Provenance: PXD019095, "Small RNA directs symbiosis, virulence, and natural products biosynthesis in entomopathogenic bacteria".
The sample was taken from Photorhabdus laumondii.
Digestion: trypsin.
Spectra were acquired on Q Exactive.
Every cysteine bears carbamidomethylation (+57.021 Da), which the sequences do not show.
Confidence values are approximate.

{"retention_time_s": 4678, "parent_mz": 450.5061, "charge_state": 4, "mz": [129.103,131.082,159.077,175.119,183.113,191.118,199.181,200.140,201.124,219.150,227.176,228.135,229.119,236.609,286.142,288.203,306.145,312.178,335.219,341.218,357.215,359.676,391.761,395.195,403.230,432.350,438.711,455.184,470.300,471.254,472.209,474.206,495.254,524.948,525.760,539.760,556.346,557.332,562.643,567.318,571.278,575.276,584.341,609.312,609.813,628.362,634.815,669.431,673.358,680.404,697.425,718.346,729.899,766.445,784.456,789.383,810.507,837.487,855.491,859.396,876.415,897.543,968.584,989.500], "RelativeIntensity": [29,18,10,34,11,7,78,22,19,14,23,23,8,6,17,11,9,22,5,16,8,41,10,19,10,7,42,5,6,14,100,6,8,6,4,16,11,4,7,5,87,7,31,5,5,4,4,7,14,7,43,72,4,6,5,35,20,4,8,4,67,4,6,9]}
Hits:
  LLNLKDIISAFVCHR (confidence 0.99)
Modified residues: only the fixed ones | Elemental formula: C81H135N23O21S | Protein match: DNA gyrase subunit A (gyrA, A0A6L9JT02) | Taxon: Photorhabdus laumondii | Order not shown by the fragments: none
Peak labels: 175.119 y1; 312.178 y2; 472.209 y3; 236.609 y3++; 571.278 y4; 286.142 y4++; 718.346 y5; 359.676 y5++; 789.383 y6; 395.195 y6++; 876.415 y7; 438.711 y7++; 989.500 y8; 495.254 y8++; 609.312 y10++; 673.358 y11++; 729.899 y12++; 524.948 y13+++; 562.643 y14+++; 227.176 b2; 341.218 b3; 697.425 b6; 810.507 b7; 455.184 y3-NH3; 859.396 y7-NH3; 680.404 b6-NH3; 199.181 a2; 669.431 a6; 131.082 internal-SA-CO; 159.077 internal-SA; 183.113 internal-IS-H2O; 200.140 internal-LN-CO; 201.124 internal-IS; 228.135 internal-LN; 229.119 internal-DI; 306.145 internal-SAF; 357.215 internal-LKD; 470.300 internal-LKDI; 471.254 internal-NLKD; 609.813 y10++ iso1